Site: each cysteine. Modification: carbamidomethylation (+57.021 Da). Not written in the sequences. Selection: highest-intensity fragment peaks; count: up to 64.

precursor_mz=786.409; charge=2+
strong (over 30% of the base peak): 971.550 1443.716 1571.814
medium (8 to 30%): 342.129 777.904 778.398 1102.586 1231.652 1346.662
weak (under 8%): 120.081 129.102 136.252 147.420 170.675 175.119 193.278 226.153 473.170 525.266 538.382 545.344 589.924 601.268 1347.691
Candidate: KPDEMPVTELGSIR (prob. 99%)
Intensity explained: 86%; Bonds covered: 7 of 13; Protein's organism: Trichoplusia ni; Residues the ladder does not order: P6-E9, L10-I13
Ion assignments:
175.12: y1
545.34: y5
971.55: y9
1102.59: y10
1231.65: y11
1346.66: y12
1443.72: y13
226.15: b2
601.27: b5
777.90: precursor-NH3++
1571.81: precursor
342.13: internal PDE
473.17: internal PDEM

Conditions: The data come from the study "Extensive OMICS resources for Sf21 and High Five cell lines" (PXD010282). The study covers Spodoptera frugiperda and Trichoplusia ni. Sample details: strain: High Five; material: cells; extract: tryptic peptides, high pH reversed-phase prefractionated; method: MaxQuant Andromeda peak list, HCD FTMS. Protease: trypsin. Fragments with a clear isotope pattern were recalculated as singly charged ions.